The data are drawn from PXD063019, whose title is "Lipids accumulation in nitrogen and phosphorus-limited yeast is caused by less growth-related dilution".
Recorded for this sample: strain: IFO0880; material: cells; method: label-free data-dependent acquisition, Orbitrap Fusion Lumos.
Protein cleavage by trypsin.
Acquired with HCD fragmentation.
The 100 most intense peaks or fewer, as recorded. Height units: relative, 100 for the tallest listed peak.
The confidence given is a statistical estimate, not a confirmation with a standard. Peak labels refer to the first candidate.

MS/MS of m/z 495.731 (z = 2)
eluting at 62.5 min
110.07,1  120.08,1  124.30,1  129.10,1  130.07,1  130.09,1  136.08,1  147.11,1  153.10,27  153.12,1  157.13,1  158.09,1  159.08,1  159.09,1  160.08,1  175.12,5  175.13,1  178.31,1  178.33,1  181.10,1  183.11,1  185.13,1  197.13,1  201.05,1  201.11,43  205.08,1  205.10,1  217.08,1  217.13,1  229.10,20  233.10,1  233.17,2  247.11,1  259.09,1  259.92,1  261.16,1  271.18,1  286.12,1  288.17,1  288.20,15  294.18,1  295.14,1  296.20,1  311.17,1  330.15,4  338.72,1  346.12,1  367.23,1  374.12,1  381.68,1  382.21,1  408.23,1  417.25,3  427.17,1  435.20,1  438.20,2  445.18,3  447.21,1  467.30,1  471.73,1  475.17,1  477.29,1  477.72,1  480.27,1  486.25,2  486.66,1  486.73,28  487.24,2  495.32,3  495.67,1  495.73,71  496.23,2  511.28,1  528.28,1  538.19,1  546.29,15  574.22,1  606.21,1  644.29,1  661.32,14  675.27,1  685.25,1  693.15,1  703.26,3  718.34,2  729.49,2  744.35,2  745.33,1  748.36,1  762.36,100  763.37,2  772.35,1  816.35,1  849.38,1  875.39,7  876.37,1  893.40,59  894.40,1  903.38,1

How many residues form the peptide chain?
Its length is 8 residues.

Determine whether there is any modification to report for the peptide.
None.

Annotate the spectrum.
175.12: y1, 288.20: y2, 417.25: y3, 546.29: y4, 661.32: y5, 762.36: y6, 381.68: y6++, 893.40: y7, 447.21: y7++, 229.10: b2, 330.15: b3, 445.18: b4, 574.22: b5, 703.26: b6, 816.35: b7, 158.09: y1-NH3, 271.18: y2-NH3, 528.28: y4-H2O, 644.29: y5-NH3, 744.35: y6-H2O, 745.33: y6-NH3, 875.39: y7-H2O, 438.20: y7-H2O++, 427.17: b4-H2O, 685.25: b6-H2O, 201.11: a2, 675.27: a6, 486.73: p-H2O++, 495.73: p++, 205.10: internal MT-CO, 217.08: internal TD, 233.10: internal MT, 259.09: internal EE, 346.12: internal TDE, 374.12: internal DEE, 475.17: internal TDEE, 496.23: p++ iso1, 763.37: y6 iso1, 894.40: y7 iso1

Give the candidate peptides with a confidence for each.
PMTDEEIR
How sure: very strong

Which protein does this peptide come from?
Eukaryotic translation initiation factor 3 subunit H (Rt10032_c06g2884, A0A511KES0, Rhodotorula toruloides), residues 386 to 393 (other genes whose proteins hold it: 2).

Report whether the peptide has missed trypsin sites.
Missed sites: 0.